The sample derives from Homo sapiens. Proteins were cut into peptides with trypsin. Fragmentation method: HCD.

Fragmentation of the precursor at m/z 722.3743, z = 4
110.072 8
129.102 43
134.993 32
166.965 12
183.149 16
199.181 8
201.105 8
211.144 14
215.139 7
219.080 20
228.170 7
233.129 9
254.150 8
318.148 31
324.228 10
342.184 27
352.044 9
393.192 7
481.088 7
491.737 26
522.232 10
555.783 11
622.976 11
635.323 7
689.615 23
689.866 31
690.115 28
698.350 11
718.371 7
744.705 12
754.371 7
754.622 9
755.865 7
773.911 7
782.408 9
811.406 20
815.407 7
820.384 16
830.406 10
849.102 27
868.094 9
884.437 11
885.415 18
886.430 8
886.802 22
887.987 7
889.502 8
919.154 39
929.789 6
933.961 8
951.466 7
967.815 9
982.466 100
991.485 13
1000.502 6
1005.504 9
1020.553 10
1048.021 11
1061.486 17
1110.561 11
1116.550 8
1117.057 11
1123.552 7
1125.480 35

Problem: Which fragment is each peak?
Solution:
m/z 110.07: Imm-H
m/z 183.15: int(PL-CO)
m/z 201.11: a2
m/z 211.14: int(PL)
m/z 219.08: int(MS)
m/z 228.17: int(VK)
m/z 324.23: int(PLL)
m/z 342.18: b3
m/z 393.19: y3
m/z 491.74: y8²⁺
m/z 522.23: y4
m/z 555.78: y9²⁺
m/z 622.98: y16³⁺
m/z 635.32: y5
m/z 689.62: y24⁴⁺
m/z 689.87: y24⁴⁺+i
m/z 690.12: y24⁴⁺+2i
m/z 698.35: y12²⁺
m/z 744.71: y19³⁺
m/z 755.87: y13²⁺
m/z 782.41: y20³⁺
m/z 811.41: y21³⁺
m/z 820.38: y14²⁺
m/z 849.10: y22³⁺
m/z 884.44: y15²⁺
m/z 885.42: y7
m/z 886.80: y23³⁺
m/z 919.15: y24³⁺
m/z 933.96: y16²⁺
m/z 982.47: y8
m/z 991.49: y17²⁺
m/z 1020.55: b9
m/z 1048.02: y18²⁺
m/z 1110.56: y9
m/z 1116.55: y19²⁺
m/z 1117.06: y19²⁺+i

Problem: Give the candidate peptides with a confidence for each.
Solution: MPLLSLHLDVKEN[Deamidated]GEVKPYSIEMSR
Conf.: 99%
Lower-ranked matches: none